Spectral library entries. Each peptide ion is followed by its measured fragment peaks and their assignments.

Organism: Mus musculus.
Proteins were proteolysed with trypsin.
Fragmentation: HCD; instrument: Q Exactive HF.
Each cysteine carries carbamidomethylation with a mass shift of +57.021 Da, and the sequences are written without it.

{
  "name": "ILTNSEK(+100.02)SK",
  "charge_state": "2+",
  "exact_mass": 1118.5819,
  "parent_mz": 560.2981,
  "MZ": [101.072,110.072,115.087,129.066,129.102,130.086,136.076,142.123,147.113,147.631,152.107,164.920,175.119,181.061,183.113,184.097,187.144,196.144,197.129,198.087,198.128,199.072,199.181,199.203,201.123,202.082,214.155,215.139,216.098,216.135,217.541,217.568,224.138,225.122,227.150,227.175,227.556,234.145,247.129,256.148,272.171,285.122,288.202,303.132,304.682,310.214,311.170,313.191,316.148,328.223,330.161,340.154,343.209,360.213,362.241,396.694,398.203,414.156,427.181,429.701,432.174,438.209,438.704,444.245,445.195,449.201,458.247,462.257,494.751,499.792,500.787,508.753,509.739,541.783,542.282,543.282,544.283,545.284,546.291,550.794,578.314,591.300,660.311,678.332,774.390,775.361,776.409,792.374,793.395,875.413,877.439,893.422,903.400,988.475,989.491,1006.500],
  "intensity": [19,62,15,40,137,33,26,24,87,11,17,39,40,19,16,251,46,49,44,13,14,26,1000,24,25,46,46,61,79,22,66,51,21,12,14,376,11,111,46,17,43,12,12,28,27,19,20,13,25,34,14,29,15,31,17,15,15,15,17,12,15,21,29,18,35,25,12,177,65,16,53,16,34,15,18,19,26,57,63,60,23,58,35,149,15,34,17,163,102,62,46,461,54,15,24,88],
  "annotation": ["","","","","y1-H2O","y1-NH3","","","y1","","","","","","","","LT-CO internal","","LT-H2O internal","TN-H2O internal","","","a2","","","NS internal","","LT internal","TN internal","y2-H2O","","","","","","b2","","y2","","","","TNS-H2O internal","","TNS internal","","b3-H2O","","","K(+100.02)S internal","b3","","","","","","y6++","","","SEK(+100.02)-H2O internal","","TNSE internal","y7-H2O++","y7-NH3++","y3-H2O","SEK(+100.02) internal","","","y3","y8-H2O++","","","","","","","","","","","","","y4","","y5","","","","y6","","y7-H2O","","y7","","","","y8"]
}
Chance of being right: 0.90

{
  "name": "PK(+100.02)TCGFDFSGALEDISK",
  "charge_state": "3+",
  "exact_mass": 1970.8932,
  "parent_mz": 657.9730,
  "MZ": [101.071,103.055,110.072,115.087,117.066,120.081,129.102,130.086,136.076,145.061,147.113,157.133,166.086,175.119,177.102,184.097,185.128,201.123,205.098,207.113,215.139,216.098,216.133,217.098,226.156,234.145,235.108,242.150,243.135,245.077,257.113,263.103,274.120,277.135,280.166,298.176,304.681,308.161,320.125,326.171,328.187,329.183,332.125,347.229,358.161,382.176,383.194,399.224,409.210,427.222,429.201,458.230,462.256,486.218,508.266,555.246,571.321,573.254,581.207,587.249,590.243,591.299,623.294,626.262,644.272,686.344,704.383,763.347,775.426,791.341,806.352,832.442,906.366,919.473],
  "intensity": [14,40,34,22,10,1000,80,19,58,33,44,20,25,14,21,75,23,24,13,23,11,37,23,25,12,101,84,19,25,14,10,52,12,16,14,32,16,22,14,99,26,12,20,47,60,13,12,31,27,54,15,13,61,27,21,14,21,25,13,34,14,77,12,36,86,10,84,17,35,25,12,101,136,71],
  "annotation": ["","","","","SG-CO internal","immonium F","y1-H2O","y1-NH3","","SG internal","y1","AL-CO internal","","","GF-CO internal","","AL internal","IS internal","GF internal","FS-CO internal","LE-CO internal","SGA internal","y2-H2O","FS-H2O internal","","y2","FS internal","GAL internal","LE internal","ED internal","","FD internal","","","","a2","","b2-H2O","GFD internal","b2","","SGAL internal","","y3","LED internal","","","a3","b3-H2O","b3","ALED internal","","y4","","","","","","","b4","b10-H2O++","y5","","b5-H2O","b5","","y6","a6","y7","b6","","y8","b7","y9"]
}
Chance of being right: 0.90